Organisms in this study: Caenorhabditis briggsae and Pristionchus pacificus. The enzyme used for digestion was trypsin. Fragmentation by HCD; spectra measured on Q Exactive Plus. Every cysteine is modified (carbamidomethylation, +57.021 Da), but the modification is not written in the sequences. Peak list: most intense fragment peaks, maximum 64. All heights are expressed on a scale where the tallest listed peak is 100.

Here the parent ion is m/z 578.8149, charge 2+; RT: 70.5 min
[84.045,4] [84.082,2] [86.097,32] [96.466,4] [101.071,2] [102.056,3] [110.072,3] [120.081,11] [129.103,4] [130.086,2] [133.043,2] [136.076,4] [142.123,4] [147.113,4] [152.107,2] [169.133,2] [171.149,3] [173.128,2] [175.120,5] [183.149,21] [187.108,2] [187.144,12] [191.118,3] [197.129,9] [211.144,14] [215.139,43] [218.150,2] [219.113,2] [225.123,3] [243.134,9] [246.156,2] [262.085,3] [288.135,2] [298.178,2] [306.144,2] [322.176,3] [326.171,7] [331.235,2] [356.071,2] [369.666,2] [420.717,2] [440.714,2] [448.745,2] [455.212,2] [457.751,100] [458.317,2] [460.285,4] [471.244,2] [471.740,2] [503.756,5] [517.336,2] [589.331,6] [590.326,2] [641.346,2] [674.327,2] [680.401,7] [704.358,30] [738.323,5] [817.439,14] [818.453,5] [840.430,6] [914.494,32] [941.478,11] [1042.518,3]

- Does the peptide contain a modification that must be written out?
  No reportable modification.

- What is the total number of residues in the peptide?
  Residues: 10.

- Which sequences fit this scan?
  ELPLDETIAR
Estimated probability: 0.99

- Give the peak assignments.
  175.120 -> y1; 246.156 -> y2; 460.285 -> y4; 589.331 -> y5; 704.358 -> y6; 817.439 -> y7; 914.494 -> y8; 457.751 -> y8^2+; 243.134 -> b2; 448.745 -> y8-H2O^2+; 225.123 -> b2-H2O; 322.176 -> b3-H2O; 102.056 -> a1; 215.139 -> a2; 183.149 -> int LP-CO; 211.144 -> int LP; 326.171 -> int PLD; 455.212 -> int PLDE; 84.045 -> imm(E-H2O); 86.097 -> imm(L/I)